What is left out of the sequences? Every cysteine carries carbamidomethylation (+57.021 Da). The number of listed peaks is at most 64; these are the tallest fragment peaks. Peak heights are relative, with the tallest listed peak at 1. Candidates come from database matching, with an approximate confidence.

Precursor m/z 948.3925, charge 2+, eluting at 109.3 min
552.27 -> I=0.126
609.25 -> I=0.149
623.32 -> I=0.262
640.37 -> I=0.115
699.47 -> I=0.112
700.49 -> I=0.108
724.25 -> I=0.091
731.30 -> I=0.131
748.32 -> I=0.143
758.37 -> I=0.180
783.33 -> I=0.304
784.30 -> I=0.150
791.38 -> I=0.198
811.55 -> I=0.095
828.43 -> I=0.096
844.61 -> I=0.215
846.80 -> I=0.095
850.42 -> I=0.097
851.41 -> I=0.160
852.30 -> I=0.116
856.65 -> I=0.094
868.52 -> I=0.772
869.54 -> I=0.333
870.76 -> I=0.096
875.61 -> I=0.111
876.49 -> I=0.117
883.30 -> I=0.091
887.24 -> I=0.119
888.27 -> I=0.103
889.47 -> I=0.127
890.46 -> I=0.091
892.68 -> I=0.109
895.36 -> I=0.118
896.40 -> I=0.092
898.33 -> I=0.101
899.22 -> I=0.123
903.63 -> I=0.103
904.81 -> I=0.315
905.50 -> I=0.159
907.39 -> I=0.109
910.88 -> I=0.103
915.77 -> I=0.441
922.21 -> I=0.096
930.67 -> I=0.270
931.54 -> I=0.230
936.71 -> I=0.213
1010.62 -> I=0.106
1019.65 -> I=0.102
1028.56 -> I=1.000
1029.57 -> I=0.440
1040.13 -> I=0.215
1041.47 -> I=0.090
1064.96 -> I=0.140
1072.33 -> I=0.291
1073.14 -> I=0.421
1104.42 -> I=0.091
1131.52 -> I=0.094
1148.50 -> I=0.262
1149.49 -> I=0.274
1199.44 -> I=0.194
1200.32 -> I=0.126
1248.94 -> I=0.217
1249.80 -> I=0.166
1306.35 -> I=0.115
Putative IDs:
1. NFNGEGEPEELM[+15.9949]VDNW, probability 0.60
2. anything else, probability 0.40
Measured neutral mass: 1894.770 Da
Fragment assignments:
731.30  b7-NH3+
748.32  b7+
922.21  y7+
1148.50  y9+
1199.44  b11-NH3+
1200.32  b11-NH3+ isotope

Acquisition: The analysed material came from Homo sapiens. The sample: method: Orbitrap Fusion Lumos, chymotrypsin digest, CID. The proteins were cleaved with chymotrypsin. Dissociation method: CID. Fragment tolerance: 0.5 m/z.